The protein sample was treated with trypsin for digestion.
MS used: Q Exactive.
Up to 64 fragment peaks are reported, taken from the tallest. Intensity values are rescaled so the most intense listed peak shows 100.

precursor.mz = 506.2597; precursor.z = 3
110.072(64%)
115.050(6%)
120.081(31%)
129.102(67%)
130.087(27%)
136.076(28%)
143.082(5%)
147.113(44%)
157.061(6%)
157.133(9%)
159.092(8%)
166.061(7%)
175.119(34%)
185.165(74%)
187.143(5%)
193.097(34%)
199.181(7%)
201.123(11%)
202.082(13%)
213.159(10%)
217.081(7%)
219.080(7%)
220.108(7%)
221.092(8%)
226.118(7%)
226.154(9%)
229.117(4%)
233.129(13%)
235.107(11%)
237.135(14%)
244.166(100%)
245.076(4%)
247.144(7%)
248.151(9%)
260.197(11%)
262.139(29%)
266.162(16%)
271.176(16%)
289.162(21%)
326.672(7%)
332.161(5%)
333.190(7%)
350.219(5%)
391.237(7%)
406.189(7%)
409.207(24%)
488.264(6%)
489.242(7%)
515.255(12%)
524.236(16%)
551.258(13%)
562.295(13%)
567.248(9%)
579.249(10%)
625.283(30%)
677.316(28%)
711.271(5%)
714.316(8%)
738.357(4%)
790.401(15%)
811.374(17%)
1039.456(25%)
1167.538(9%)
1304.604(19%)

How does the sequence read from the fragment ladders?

Precursor m/z 506.2597, charge 3+, neutral mass 1515.757 Da.

The y ions, taken from the C-terminus, build up from water plus a proton (19.018):
y1 147.113: +128.095 = K
y2 262.139: +115.026 = D
y3 409.207: +147.068 = F
y4 524.236: +115.029 = D
y5 625.283: +101.047 = T
y6 738.357: +113.074 = L/I
y ion 1039.456: +301.099 = a gap that could be D + W
y ion 1167.538: +128.082 = K
y ion 1304.604: +137.066 = H
Intact peptide (MH+) less the final y ion: 212.16 = a gap that could be L/I + V

b series, reading in from the N-terminus, initial value a proton (1.007):
b2 213.159: +212.152 = a gap that could be L/I + V
b3 350.219: +137.060 = H

So far the sequence reads <gap 212.152>HK<gap 301.099>LTDFDK, with masses in place of the unread parts. Mass does not tell L from I, so L stands for either.

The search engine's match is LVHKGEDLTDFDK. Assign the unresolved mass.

Gap 212.152 -> LV (212.152)
Gap 301.099 -> GED (301.091)
Total: 1515.757 Da calculated, 1515.757 Da from the precursor.

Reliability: near certain, 99%
Ion assignments:
y1+ 147.11
y2+ 262.14
y3+ 409.21
y4+ 524.24
y5+ 625.28
y6+ 738.36
y9+ 1039.46
y10+ 1167.54
y11+ 1304.60
b2+ 213.16
b3+ 350.22
y1-H2O+ 129.10
y1-NH3+ 130.09
b9-H2O++ 488.26
b12-NH3++ 677.32
a2+ 185.17
int DL-CO 201.12
int TD 217.08
int DL 229.12
int VH 237.14
int ED 245.08
int HK 266.16
imm H 110.07
imm F 120.08